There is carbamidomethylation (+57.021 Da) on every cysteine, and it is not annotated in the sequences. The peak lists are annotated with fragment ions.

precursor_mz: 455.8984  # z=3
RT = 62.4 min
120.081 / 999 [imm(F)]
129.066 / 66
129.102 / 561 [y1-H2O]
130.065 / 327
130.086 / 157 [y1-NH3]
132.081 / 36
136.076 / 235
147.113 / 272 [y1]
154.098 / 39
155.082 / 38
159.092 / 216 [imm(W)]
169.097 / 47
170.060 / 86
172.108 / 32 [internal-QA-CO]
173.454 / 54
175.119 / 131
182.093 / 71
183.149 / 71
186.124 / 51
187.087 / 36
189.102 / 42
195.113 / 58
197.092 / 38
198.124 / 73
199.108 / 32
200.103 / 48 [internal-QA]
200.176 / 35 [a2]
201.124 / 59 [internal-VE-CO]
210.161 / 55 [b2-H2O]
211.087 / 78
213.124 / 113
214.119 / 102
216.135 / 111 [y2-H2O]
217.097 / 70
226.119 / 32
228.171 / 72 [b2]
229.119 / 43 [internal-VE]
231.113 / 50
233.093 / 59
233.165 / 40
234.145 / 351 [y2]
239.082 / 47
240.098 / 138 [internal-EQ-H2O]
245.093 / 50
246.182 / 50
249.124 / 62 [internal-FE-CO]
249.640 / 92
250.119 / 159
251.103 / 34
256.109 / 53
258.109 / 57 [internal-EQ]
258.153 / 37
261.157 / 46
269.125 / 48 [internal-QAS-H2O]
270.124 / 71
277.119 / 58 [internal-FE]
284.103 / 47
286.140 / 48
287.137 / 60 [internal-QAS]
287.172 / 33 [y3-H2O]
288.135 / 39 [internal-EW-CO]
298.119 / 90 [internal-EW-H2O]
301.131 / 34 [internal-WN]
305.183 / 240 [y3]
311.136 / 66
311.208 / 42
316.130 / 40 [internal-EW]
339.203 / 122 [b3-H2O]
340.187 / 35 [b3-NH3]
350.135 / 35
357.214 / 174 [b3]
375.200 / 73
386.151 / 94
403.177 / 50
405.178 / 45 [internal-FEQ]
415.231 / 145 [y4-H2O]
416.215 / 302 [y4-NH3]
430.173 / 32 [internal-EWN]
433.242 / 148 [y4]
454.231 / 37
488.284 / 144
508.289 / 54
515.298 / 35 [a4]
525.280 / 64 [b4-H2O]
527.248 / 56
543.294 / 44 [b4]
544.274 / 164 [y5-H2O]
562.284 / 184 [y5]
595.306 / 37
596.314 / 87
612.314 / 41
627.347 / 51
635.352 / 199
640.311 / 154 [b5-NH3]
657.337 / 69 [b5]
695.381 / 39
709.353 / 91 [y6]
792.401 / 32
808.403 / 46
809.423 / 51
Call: KVEWNFEQASK
ID confidence: near certain, 99%
Not ruled out: none close
Mods: none; Theoretical neutral mass: 1364.6725 Da; Precursor error: +0.7 ppm; Bonds covered: 9 of 10; Species: Fusobacterium nucleatum

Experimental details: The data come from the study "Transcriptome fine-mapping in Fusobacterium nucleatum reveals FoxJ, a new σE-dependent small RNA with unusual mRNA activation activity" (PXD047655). The biological source of the sample is Fusobacterium nucleatum subsp. nucleatum ATCC 23726. Conditions of this sample: strain: ATCC 23726; material: cells; genome: NZ_CP028109.1. Protease for the digest: trypsin. The instrument was Orbitrap Fusion, and the fragmentation method was HCD.